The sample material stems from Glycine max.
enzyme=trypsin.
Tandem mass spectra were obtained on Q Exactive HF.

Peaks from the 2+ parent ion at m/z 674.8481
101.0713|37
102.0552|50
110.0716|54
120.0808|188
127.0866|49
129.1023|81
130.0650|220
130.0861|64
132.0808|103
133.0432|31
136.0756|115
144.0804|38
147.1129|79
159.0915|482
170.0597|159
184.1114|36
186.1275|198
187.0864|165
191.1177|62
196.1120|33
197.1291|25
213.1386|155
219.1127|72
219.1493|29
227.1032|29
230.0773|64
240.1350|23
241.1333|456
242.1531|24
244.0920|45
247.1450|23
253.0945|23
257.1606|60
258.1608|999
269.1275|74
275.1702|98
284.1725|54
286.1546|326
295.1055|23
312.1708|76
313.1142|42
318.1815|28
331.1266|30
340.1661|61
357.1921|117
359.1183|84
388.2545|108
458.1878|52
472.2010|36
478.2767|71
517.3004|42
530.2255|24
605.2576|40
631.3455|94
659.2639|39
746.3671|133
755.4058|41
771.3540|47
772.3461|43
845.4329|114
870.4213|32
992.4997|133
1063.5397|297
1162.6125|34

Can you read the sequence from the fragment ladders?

The precursor m/z of 674.8481 at charge 2+ translates to a neutral mass of 1347.682 Da.

Series: y; read from: C-terminus; start: water plus a proton (19.018):
y1 147.1129: +128.0951 = K
y2 275.1702: +128.0573 = Q
y3 388.2545: +113.0843 = L/I
y4 517.3004: +129.0459 = E
y5 631.3455: +114.0451 = N
y6 746.3671: +115.0216 = D
y7 845.4329: +99.0658 = V
y8 992.4997: +147.0668 = F
y9 1063.5397: +71.0400 = A
y10 1162.6125: +99.0728 = V
From the final y ion to the full peptide (MH+): 186.08 = W

b series, read from the N-terminus, starting from a proton (1.007):
b2 286.1546: +285.1473 = possibly E + R, or V + W
b3 357.1921: +71.0375 = A

Assigned peptide WVAFVDNEIQK, theoretical mass 1347.682 Da. Caveat: nothing in these steps tells L from I.

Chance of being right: 0.99
Peak identities:
immonium Q: 101.0713
immonium E: 102.0552
immonium F: 120.0808
y(1)-H2O: 129.1023
y(1)-NH3: 130.0861
y(1): 147.1129
immonium W: 159.0915
int AF-CO: 191.1177
int AF: 219.1127
int FV-CO: 219.1493
int DN: 230.0773
int NE: 244.0920
int FV: 247.1450
y(2)-H2O: 257.1606
a(2): 258.1608
y(2): 275.1702
b(2): 286.1546
int VAF: 318.1815
b(3): 357.1921
int DNE: 359.1183
y(3): 388.2545
int VDNE: 458.1878
int DNEI: 472.2010
y(4): 517.3004
y(5): 631.3455
y(6): 746.3671
y(7): 845.4329
y(8): 992.4997
y(9): 1063.5397
y(10): 1162.6125